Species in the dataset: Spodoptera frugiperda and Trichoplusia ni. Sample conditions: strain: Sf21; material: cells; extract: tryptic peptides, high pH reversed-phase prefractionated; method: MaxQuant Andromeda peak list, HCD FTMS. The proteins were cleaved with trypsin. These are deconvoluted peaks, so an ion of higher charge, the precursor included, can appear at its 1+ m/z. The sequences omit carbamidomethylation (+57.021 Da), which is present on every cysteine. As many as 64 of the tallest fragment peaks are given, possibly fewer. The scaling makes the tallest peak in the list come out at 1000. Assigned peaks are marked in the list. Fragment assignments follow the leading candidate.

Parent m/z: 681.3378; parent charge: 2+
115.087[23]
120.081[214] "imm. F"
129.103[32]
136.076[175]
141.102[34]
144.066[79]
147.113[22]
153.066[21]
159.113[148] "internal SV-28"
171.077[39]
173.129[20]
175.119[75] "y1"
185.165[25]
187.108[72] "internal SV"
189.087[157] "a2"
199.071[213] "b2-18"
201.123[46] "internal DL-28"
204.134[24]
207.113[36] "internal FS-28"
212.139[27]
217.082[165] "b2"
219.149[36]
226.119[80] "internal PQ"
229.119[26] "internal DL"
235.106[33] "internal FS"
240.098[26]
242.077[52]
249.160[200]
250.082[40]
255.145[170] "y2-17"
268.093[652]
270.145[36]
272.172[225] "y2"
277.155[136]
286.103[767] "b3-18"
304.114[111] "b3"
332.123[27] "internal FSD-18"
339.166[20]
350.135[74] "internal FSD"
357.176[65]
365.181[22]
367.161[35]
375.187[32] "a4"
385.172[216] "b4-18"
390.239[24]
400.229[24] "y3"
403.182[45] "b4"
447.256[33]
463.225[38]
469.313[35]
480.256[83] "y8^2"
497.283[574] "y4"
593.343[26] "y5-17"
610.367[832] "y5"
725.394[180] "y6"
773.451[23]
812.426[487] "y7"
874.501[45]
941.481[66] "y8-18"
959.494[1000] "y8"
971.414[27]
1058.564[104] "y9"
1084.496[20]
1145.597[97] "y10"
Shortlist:
1. DTSVFSDLPQPR (very strong)
Modified residues: none
Calculated monoisotopic mass: 1360.6623 Da
Precursor mass error: -0.9 ppm
Intensity explained: 75%
Measured neutral mass: 1360.661 Da
Residues whose order the peaks leave open: D1-T2